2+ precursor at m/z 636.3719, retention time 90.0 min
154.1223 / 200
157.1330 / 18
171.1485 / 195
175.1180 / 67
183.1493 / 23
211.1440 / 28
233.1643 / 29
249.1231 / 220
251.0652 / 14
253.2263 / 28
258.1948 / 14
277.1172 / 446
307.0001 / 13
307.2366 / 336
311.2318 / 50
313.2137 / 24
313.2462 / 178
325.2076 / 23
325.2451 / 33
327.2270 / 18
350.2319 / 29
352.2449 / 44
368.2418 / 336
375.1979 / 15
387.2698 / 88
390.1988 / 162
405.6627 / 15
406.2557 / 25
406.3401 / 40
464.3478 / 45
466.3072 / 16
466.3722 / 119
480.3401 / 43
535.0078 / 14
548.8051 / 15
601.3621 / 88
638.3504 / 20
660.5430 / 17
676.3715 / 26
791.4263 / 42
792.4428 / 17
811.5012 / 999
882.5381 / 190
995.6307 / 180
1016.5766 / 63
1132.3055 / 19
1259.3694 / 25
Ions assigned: 175.1180: y1, 183.1493: internal PI-CO, 211.1440: internal PI, 249.1231: a2, 277.1172: b2, 387.2698: y3, 390.1988: b3, 406.2557: y7^2, 601.3621: y5, 811.5012: y7, 882.5381: y8, 995.6307: y9
Peptide matches:
1. FELAPIVDLVR (prob. 0.99)
PTMs: none
Chemical formula: C60H98N14O16
Error: +0.6 ppm
Bond coverage: 6 of 10
Protein match: Complement component C6 (C6, P13671)
Cleavage: one end was not made by the enzyme

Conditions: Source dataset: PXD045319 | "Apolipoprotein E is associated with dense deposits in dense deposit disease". Derived from Homo sapiens. Recorded for this sample: material: laser-microdissected glomeruli (FFPE kidney biopsy); clinical group: dense deposit disease. Protease: trypsin.